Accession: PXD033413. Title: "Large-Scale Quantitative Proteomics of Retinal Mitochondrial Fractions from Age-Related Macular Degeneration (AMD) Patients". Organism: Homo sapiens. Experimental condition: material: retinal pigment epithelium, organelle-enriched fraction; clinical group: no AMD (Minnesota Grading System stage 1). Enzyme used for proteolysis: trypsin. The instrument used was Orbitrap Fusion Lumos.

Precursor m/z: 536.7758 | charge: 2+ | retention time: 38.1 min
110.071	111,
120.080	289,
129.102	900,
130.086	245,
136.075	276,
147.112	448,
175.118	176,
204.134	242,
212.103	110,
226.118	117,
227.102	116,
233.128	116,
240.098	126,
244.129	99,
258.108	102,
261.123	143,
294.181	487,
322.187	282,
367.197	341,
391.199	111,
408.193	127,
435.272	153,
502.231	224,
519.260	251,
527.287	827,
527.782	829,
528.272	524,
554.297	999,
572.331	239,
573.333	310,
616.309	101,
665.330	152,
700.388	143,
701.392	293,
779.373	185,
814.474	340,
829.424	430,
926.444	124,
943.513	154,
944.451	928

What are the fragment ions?
y1 +K at 147.112, y2 +F at 294.181, y4 +PY at 554.297, y6 +FQ at 829.424, y7 +D at 944.451, b2 +KD at 244.129, b3 +F at 391.199, b4 +Q at 519.260, b5 +P at 616.309, b6 +Y at 779.373, b7 +F at 926.444, y1-H2O at 129.102, y1-NH3 at 130.086, y5-NH3 at 665.330, b2-H2O at 226.118, b2-NH3 at 227.102, b4-NH3 at 502.231, PY-CO internal at 233.128, PY internal at 261.123, PYF internal at 408.193, imm(F) at 120.080, imm(Y) at 136.075

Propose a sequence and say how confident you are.
* KDFQPYFK | 0.99

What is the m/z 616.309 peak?
What appears at m/z 616.309 is b5, namely the first 5 residues (KDFQP), charge 1+.

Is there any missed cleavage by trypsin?
Yes; the enzyme missed 1, after K1.